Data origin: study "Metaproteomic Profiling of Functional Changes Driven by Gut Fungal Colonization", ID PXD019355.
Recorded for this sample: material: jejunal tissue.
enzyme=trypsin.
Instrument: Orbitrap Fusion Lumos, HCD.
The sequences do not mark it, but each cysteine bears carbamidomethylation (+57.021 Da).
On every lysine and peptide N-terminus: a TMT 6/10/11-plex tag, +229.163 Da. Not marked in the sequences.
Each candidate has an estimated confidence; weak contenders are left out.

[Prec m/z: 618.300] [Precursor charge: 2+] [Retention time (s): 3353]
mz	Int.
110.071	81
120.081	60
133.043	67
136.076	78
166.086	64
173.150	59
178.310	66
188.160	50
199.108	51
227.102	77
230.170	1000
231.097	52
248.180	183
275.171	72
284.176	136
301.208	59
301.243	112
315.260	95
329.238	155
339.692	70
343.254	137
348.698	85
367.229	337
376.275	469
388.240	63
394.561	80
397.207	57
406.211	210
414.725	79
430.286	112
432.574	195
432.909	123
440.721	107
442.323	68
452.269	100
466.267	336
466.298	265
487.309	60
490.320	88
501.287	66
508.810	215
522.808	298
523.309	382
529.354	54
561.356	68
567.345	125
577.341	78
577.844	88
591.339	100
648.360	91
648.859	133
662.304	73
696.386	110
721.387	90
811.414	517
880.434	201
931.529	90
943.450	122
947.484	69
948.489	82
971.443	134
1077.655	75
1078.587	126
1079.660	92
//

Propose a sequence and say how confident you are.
{"HVTEDCVF": "confident"}

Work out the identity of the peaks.
110.071 -> imm. H, 120.081 -> imm. F, 133.043 -> imm. C(cam), 166.086 -> y(1)+, 230.170 -> intact tag, 339.692 -> b(4)-H2O++, 348.698 -> b(4)++, 367.229 -> b(1)+, 397.207 -> b(5)-H2O++, 406.211 -> b(5)++, 466.298 -> b(2)+, 567.345 -> b(3)+, 696.386 -> b(4)+, 811.414 -> b(5)+, 943.450 -> a(6)+, 971.443 -> b(6)+

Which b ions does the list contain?
b1, b2, b3, b4, b5 and b6.

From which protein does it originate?
Thioredoxin domain-containing protein 17 (Txndc17, Q9CQM5), residues 59 to 66.